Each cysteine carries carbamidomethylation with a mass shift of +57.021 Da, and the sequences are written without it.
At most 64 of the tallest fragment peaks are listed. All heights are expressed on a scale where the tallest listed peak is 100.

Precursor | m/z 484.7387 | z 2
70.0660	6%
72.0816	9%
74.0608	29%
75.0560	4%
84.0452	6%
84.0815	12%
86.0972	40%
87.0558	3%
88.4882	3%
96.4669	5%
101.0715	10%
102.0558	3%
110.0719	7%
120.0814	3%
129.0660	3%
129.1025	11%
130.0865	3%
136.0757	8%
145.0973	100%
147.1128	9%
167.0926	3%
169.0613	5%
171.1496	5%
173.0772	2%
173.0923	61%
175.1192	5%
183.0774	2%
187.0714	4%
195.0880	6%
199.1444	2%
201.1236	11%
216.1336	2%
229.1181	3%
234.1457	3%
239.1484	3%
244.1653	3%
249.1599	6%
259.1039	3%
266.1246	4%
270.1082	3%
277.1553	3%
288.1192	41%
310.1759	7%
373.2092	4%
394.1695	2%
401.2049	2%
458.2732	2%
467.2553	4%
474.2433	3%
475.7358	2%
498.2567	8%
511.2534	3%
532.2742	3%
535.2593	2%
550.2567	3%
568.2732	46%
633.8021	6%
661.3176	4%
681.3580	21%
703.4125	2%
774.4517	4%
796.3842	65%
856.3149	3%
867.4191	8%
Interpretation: TADIGSNYK
How sure: 99%
PTMs: none
Formula: C41H65N11O16
Theoretical neutral mass: 967.4611 Da
Matched intensity: 76%
Bonds covered: 7 of 8
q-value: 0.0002
Source protein: Golgi apparatus protein 1 (WBGene00092438, A0A8R1U4X7)
Position in protein: 515-523
Neutral mass: 967.463 Da
Stretches of unproven order: S6-N7
Annotated peaks: 74.0608 is a1 | 84.0815 is immonium K-NH3 | 86.0972 is immonium L/I | 87.0558 is immonium N | 129.1025 is y1-H2O | 130.0865 is y1-NH3 | 136.0757 is immonium Y | 145.0973 is a2 | 147.1128 is y1 | 173.0923 is b2 | 187.0714 is int(AD) | 201.1236 is int(DI-CO) | 229.1181 is int(DI) | 259.1039 is int(GSN) | 270.1082 is b3-H2O | 288.1192 is b3 | 310.1759 is y2 | 373.2092 is a4 | 401.2049 is b4 | 475.7358 is p-H2O^2+ | 511.2534 is y4 | 550.2567 is y5-H2O | 568.2732 is y5 | 681.3580 is y6 | 796.3842 is y7 | 867.4191 is y8

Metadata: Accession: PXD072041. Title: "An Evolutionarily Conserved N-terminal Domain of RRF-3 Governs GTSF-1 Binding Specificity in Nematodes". Species listed for the study: Caenorhabditis briggsae and Pristionchus pacificus. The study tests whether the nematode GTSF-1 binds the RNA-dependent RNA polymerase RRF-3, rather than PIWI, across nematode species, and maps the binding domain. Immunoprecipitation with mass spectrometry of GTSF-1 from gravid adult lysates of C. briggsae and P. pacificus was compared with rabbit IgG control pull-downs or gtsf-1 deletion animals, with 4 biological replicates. Experimental condition: material: whole animals (gravid adults); genotype: wild type; treatment: IgG control (rabbit IgG); time: adult; extract: immunoprecipitation. Proteolytic enzyme: trypsin. Instrument: Q Exactive Plus (fragmentation by HCD).